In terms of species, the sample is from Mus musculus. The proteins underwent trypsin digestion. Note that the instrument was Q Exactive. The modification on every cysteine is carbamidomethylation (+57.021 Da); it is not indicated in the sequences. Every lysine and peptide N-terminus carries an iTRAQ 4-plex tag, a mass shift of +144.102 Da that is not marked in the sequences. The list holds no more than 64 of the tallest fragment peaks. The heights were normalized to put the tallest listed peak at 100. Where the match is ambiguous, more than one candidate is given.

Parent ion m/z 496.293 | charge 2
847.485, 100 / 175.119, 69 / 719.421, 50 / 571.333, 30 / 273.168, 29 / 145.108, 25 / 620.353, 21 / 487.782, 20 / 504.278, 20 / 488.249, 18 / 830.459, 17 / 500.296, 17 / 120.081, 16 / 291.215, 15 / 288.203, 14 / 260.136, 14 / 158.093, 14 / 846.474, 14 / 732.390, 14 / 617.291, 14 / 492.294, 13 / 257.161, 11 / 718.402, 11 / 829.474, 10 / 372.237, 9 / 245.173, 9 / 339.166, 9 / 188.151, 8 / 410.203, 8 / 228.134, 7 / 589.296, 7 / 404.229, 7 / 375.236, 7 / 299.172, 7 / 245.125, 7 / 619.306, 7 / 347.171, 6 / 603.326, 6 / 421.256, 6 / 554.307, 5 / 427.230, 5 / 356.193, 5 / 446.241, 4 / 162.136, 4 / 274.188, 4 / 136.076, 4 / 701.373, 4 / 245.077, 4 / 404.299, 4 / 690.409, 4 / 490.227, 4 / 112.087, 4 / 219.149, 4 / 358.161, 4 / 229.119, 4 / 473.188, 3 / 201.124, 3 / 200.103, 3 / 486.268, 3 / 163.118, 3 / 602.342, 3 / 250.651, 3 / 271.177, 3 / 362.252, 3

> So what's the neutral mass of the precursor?
Take the m/z, subtract 1.00728, multiply what remains by 2, and you get 990.571 Da.

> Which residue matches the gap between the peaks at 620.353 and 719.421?
The observed gap, 99.068, agrees with the residue mass of valine (V), 99.068.

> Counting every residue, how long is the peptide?
The peptide has 7 residues.

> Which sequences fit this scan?
QVQAFVR (high, 99%)

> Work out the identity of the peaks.
ion	m/z
imm R-NH3	112.087
imm F	120.081
tag ion	145.108
y1-NH3	158.093
y1	175.119
internal QA	200.103
internal VQ	228.134
a1	245.173
y2-NH3	257.161
b1	273.168
y2	274.188
internal VQA	299.172
internal QAF	347.171
b2	372.237
y3-NH3	404.229
y3	421.256
internal VQAF	446.241
prec-NH3++	487.782
y4	492.294
b3	500.296
b4-NH3	554.307
b4	571.333
y5-NH3	603.326
y5	620.353
a5	690.409
b5-NH3	701.373
b5	718.402
y6	719.421